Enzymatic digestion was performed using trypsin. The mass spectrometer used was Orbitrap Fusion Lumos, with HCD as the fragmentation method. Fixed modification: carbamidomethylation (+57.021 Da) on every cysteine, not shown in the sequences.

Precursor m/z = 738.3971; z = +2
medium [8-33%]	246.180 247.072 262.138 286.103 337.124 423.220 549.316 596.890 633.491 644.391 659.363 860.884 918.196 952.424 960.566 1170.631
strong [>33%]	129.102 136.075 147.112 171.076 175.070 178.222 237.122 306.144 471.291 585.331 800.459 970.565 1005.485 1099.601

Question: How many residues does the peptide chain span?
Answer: 14 residues long.

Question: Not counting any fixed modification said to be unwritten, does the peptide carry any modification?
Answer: No modifications to list.

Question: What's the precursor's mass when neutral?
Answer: Subtract 1.00728 from the m/z and multiply the result by 2: 1474.780 Da.

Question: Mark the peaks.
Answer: y1-H2O (129.102), y1 (147.112), b3 (306.144), y4 (471.291), y5 (585.331), y12(2+) (659.363), y7 (800.459), y9 (970.565), b10 (1005.485), y10 (1099.601), y11 (1170.631)

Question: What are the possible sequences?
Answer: TGFAEGISKNPNLK, 0.99

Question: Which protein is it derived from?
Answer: ABC transporter periplasmic-binding protein YtfQ (MSMEG_1712, A0QT50), residues 186 to 199 (other genes whose proteins hold it: 1).

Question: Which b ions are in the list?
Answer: b3 and b10.

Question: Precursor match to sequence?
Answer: A theoretical m/z of 738.3963 puts the error at +1.1 ppm.